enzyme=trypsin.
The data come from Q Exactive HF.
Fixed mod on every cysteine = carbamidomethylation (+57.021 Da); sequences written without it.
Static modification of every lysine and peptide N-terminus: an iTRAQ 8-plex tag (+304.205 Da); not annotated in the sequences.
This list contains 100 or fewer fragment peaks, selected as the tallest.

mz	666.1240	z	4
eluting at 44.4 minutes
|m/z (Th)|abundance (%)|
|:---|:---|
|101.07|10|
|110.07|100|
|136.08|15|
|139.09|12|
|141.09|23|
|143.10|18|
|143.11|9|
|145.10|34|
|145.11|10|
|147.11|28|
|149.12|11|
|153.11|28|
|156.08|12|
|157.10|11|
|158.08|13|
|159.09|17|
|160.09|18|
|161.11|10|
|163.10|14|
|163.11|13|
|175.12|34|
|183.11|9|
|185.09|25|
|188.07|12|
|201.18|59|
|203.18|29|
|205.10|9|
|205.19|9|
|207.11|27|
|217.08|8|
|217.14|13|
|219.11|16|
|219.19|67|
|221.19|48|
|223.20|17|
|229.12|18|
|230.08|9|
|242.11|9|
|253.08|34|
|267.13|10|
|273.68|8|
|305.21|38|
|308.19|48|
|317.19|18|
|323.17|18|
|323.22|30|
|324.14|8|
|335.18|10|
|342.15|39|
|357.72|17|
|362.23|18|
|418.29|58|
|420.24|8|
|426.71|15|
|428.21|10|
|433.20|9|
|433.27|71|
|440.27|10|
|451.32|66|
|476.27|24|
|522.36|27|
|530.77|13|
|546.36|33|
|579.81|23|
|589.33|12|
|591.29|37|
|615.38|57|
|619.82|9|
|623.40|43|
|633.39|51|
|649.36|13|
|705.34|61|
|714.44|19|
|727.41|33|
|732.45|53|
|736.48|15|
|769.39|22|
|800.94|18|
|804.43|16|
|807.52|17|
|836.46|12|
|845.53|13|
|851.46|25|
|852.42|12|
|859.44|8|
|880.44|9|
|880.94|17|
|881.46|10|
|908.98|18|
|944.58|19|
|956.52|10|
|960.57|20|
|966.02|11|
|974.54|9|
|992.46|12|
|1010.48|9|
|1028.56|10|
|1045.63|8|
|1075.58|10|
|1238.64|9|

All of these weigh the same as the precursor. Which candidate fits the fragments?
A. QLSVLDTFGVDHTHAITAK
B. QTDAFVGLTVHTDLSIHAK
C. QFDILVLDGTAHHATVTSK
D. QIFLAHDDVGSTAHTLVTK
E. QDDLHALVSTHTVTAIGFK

QLSVLDTFGVDHTHAITAK (A). Number of matched b and y ions: 18 for A, 3 for B, 2 for C, 3 for D and 2 for E.

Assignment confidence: 99%
Labelled peaks: 101.07 = imm Q; 110.07 = imm H; 305.21 = cleaved tag; 433.27 = b1; 451.32 = y1; 522.36 = y2; 546.36 = b2; 615.38 = b3-18; 623.40 = y3; 633.39 = b3; 649.36 = y9^2; 714.44 = b4-18; 727.41 = y11^2; 732.45 = b4; 736.48 = y4; 800.94 = y12^2; 807.52 = y5; 845.53 = b5; 851.46 = y13^2; 908.98 = y14^2; 944.58 = y6; 956.52 = y15-18^2; 960.57 = b6; 1045.63 = y7